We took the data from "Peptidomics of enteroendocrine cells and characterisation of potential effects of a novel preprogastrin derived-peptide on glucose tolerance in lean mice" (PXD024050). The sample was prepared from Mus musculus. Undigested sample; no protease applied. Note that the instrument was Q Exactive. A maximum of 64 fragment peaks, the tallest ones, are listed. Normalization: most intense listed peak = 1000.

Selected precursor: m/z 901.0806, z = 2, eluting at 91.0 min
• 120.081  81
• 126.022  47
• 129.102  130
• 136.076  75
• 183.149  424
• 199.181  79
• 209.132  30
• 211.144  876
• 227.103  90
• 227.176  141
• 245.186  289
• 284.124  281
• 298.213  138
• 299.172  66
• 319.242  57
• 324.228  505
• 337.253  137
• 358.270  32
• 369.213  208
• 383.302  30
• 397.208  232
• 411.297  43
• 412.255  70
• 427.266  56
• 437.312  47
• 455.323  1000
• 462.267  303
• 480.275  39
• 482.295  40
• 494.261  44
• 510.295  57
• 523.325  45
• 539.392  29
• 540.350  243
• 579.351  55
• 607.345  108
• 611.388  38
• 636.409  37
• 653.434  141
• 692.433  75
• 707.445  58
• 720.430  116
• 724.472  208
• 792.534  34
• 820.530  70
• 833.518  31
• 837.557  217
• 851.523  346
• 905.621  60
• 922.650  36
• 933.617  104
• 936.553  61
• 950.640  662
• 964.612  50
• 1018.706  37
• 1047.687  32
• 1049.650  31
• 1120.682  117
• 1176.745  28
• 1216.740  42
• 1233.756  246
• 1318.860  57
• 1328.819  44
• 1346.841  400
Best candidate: LLALKNALLPEGIPLLL (99%)
Modifications: none; Calculated monoisotopic mass: 1800.1488 Da; Mass error: -1.2 ppm; Explained intensity: 77%; Bond coverage: 14 of 16; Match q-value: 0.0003; Organism: Mus musculus; Order not shown by the fragments: none
Peak labels:
  183.149 int(LP-CO)
  199.181 a2
  211.144 int(LP)
  227.103 int(PE)
  227.176 b2
  245.186 y2
  284.124 int(PEG)
  298.213 b3
  299.172 int(NAL)
  324.228 int(LLP)
  358.270 y3
  383.302 a4
  397.208 int(LPEG)
  411.297 b4
  412.255 int(NALL)
  427.266 int(ALKN)
  437.312 y4-H2O
  455.323 y4
  494.261 int(PEGIP)
  539.392 b5
  607.345 int(PEGIPL)
  636.409 b6-NH3
  653.434 b6
  707.445 b7-NH3
  724.472 b7
  820.530 b8-NH3
  833.518 y8-H2O
  837.557 b8
  851.523 y8
  922.650 a9
  933.617 b9-NH3
  950.640 b9
  964.612 y9
  1047.687 b10
  1176.745 b11
  1216.740 b12-NH3
  1233.756 b12
  1328.819 b13-H2O
  1346.841 b13